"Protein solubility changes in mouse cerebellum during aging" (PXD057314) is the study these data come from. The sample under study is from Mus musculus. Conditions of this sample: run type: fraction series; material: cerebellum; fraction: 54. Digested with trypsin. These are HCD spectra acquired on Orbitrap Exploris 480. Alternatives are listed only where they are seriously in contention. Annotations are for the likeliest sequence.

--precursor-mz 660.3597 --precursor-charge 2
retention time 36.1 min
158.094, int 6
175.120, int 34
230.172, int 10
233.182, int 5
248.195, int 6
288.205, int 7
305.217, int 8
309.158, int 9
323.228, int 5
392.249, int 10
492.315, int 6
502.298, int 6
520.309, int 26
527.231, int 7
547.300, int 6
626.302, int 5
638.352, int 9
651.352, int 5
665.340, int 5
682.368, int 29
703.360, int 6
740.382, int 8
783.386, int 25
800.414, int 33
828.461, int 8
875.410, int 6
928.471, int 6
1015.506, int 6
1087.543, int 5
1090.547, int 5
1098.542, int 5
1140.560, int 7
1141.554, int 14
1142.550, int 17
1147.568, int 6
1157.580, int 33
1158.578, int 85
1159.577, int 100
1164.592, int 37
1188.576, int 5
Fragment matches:
mz,ion
158.09,y1-NH3+
175.12,y1+
305.22,cleaved tag
309.16,internal PPN
392.25,b1+
492.32,a2+
502.30,b2-H2O+
520.31,b2+
527.23,internal PPNMS
626.30,internal PPNMSV
651.35,parent-H2O++
703.36,y6+
783.39,y7-NH3+
800.41,y7+
828.46,b5+
928.47,y8+
Ranking: {"[TMTpro]-SQPPNMSVR": 0.99}
Formula: C49[13C]7H95N15[15N]2O17S; Monoisotopic mass: 1318.6988 Da; Precursor mass error: +4.6 ppm; Intensity explained: 32%; Cleavages seen: 5 of 8; Source protein: Myelin transcription factor 1-like protein (Myt1l, P97500); Taxon: Mus musculus; Observed mass: 1318.705 Da